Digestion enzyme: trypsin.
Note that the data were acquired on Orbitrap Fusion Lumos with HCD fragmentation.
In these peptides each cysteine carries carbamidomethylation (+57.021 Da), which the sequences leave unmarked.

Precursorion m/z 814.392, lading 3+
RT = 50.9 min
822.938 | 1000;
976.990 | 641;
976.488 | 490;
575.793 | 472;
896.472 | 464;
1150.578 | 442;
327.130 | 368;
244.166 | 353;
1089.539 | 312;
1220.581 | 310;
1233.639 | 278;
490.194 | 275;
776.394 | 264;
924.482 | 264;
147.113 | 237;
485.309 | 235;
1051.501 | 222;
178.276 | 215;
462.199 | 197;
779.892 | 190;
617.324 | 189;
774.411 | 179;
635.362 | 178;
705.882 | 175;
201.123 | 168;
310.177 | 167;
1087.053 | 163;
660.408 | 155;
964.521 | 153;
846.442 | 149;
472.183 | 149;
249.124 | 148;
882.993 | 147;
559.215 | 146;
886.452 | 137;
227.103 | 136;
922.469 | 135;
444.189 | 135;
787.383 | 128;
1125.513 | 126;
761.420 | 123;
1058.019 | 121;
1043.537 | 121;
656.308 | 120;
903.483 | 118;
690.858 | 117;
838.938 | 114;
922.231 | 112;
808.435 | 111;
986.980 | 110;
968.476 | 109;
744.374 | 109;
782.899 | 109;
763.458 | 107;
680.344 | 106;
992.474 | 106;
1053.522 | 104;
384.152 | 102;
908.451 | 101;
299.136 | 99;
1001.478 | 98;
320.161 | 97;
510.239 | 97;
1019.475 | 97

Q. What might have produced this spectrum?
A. [Gln->pyro-Glu]-QNTYCFPHSLRWIVSQMYK
Chance of being right: 0.99
Competing matches: none in contention

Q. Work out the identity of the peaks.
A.
147.11  y1
299.14  a3
310.18  y2
327.13  b3
462.20  a4
472.18  b4-H2O
490.19  b4
656.31  y5
705.88  y11²⁺
774.41  y12²⁺
822.94  y13²⁺
896.47  y14²⁺
976.49  y15²⁺
976.99  y15²⁺ M+1
1058.02  y16²⁺

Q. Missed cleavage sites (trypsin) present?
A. 1, after R11.

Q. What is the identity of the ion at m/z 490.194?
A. m/z 490.194 is b4: the first 4 residues (QNTY), charge 1+.